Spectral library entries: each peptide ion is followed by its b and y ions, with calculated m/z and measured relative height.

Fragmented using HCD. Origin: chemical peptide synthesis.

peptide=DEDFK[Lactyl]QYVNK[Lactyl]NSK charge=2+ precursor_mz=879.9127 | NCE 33
147.113	24	y1
234.145	25	y2
245.077	47	b2
348.188	39	y3
360.104	100	b3
507.172	11	b4
548.304	38	y4
662.347	68	y5
707.288	21	b5
924.479	98	y7
1052.537	60	y8
1252.653	27	y9
1399.722	10	y10

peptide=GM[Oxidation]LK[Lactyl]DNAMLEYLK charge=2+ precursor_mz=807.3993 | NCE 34
147.113	30	y1
205.064	100	b2
260.197	22	y2
318.148	25	b3
374.171	6	b6^2+
423.260	38	y3
518.264	5	b4
552.303	31	y4
633.291	3	b5
648.829	4	y10^2+
665.387	23	y5
705.371	3	y11^2+
796.427	21	y6
818.371	5	b7
867.464	16	y7
981.507	28	y8
1096.534	82	y9
1191.538	2	b10
1296.650	37	y10
1409.734	21	y11

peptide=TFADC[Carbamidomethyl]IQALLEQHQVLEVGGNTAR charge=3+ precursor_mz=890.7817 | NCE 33
175.119	24	y1
246.156	6	y2
249.123	100	b2
320.160	19	b3
347.204	4	y3
435.187	21	b4
461.247	3	y4
518.268	11	y5
575.290	73	y6
595.218	9	b5
640.839	22	y12^2+
674.358	56	y7
704.868	6	y13^2+
708.302	2	b6
769.390	11	y14^2+
803.401	62	y8
825.932	30	y15^2+
836.361	3	b7
882.474	41	y16^2+
907.398	3	b8
916.485	86	y9
917.992	53	y17^2+
982.021	34	y18^2+
1015.553	74	y10
1038.563	31	y19^2+
1118.579	24	y20^2+
1143.612	73	y11
1176.092	28	y21^2+
1211.611	46	y22^2+
1280.671	62	y12
1285.145	3	y23^2+
1408.729	32	y13
1537.772	40	y14
1650.856	27	y15
1763.940	10	y16
1834.977	9	y17
1963.036	3	y18

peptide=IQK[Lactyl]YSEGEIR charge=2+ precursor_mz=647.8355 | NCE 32
175.119	42	y1
242.150	45	b2
288.203	36	y2
302.158	1	y5^2+
411.206	1	b6^2+
417.246	5	y3
427.206	2	y7^2+
442.266	38	b3
474.267	24	y4
527.264	6	y8^2+
603.310	16	y5
605.329	3	b4
690.342	52	y6
692.361	5	b5
853.405	58	y7
878.425	5	b7
1007.468	1	b8
1053.521	100	y8
1120.552	1	b9
1181.580	7	y9

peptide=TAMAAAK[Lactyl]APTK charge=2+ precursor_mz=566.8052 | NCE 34
147.113	11	y1
173.092	65	b2
248.160	5	y2
304.133	29	b3
344.205	5	y6^2+
345.213	81	y3
375.170	8	b4
379.724	4	y7^2+
415.243	2	y8^2+
416.250	43	y4
443.229	1	b9^2+
446.207	3	b5
480.763	1	y9^2+
517.244	2	b6
616.366	31	y5
687.404	59	y6
758.441	100	y7
829.478	94	y8
960.518	45	y9
1031.555	4	y10

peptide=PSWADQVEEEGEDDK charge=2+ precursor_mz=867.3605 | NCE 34
147.113	54	y1
185.092	70	b2
262.140	73	y2
371.171	54	b3
377.167	43	y3
442.208	28	b4
506.209	10	y4
557.235	60	b5
563.231	90	y5
692.273	63	y6
821.316	53	y7
950.359	100	y8
1049.427	75	y9
1177.485	28	y10
1292.512	88	y11
1363.550	68	y12
1549.629	20	y13
1636.661	17	y14

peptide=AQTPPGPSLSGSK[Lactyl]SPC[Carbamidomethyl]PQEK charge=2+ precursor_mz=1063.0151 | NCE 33
147.113	12	y1
200.103	47	b2
276.155	15	y2
301.151	17	b3
501.267	100	y4
912.943	12	y17^2+
1630.774	19	y15

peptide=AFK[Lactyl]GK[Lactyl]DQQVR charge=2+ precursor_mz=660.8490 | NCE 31
175.119	39	y1
219.113	12	b2
274.187	12	y2
402.246	9	y3
419.229	18	b3
460.230	1	b7^2+
476.250	2	b4
530.305	16	y4
551.796	27	y8^2+
625.330	4	y9^2+
645.331	18	y5
845.448	11	y6
902.469	100	y7
1102.585	33	y8
1146.579	1	b9

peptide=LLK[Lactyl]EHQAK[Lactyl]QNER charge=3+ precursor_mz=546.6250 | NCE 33
175.119	10	y1
227.175	8	b2
304.162	3	y2
373.693	1	y5^2+
411.229	2	b6^2+
418.204	11	y3
427.292	4	b3
446.748	1	b7^2+
473.241	1	y7^2+
541.771	34	y8^2+
546.263	21	y4
546.806	1	b8^2+
556.334	1	b4
606.292	10	y9^2+
693.393	3	b5
706.350	100	y10^2+
746.379	19	y5
762.892	62	y11^2+
817.416	34	y6
821.452	2	b6
892.489	3	b7
945.475	26	y7
1082.534	13	y8
1092.605	1	b8
1211.576	8	y9

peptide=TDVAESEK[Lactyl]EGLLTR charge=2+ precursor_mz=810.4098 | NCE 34
175.119	34	y1
217.082	55	b2
276.167	9	y2
316.150	42	b3
387.187	11	b4
389.251	16	y3
502.335	6	y4
516.230	7	b5
559.356	40	y5
688.399	27	y6
888.515	35	y7
1017.557	15	y8
1104.589	100	y9
1233.632	57	y10
1304.669	58	y11
1403.738	8	y12

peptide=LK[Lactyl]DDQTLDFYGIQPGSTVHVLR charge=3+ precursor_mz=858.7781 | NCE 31
175.119	22	y1
215.121	3	b3^2+
262.669	1	y4^2+
288.203	13	y2
314.207	22	b2
387.187	3	b6^2+
387.271	4	y3
429.234	14	b3
443.729	3	b7^2+
483.280	17	y9^2+
501.243	4	b8^2+
544.261	2	b4
574.777	1	b9^2+
623.399	5	y5
672.320	1	b5
684.820	3	b11^2+
773.368	9	b6
811.478	3	y7
868.500	9	y8
882.428	1	b15^2+
886.452	2	b7
901.483	3	y16^2+
965.553	100	y9
976.468	2	b17^2+
1001.479	10	b8
1016.037	1	y18^2+
1073.550	2	y19^2+
1093.611	16	y10
1148.547	2	b9
1206.695	3	y11
1231.122	1	y21^2+
1263.717	8	y12
1311.610	2	b10
1368.632	2	b11
1426.780	1	y13
1481.716	1	b12
1688.875	1	y15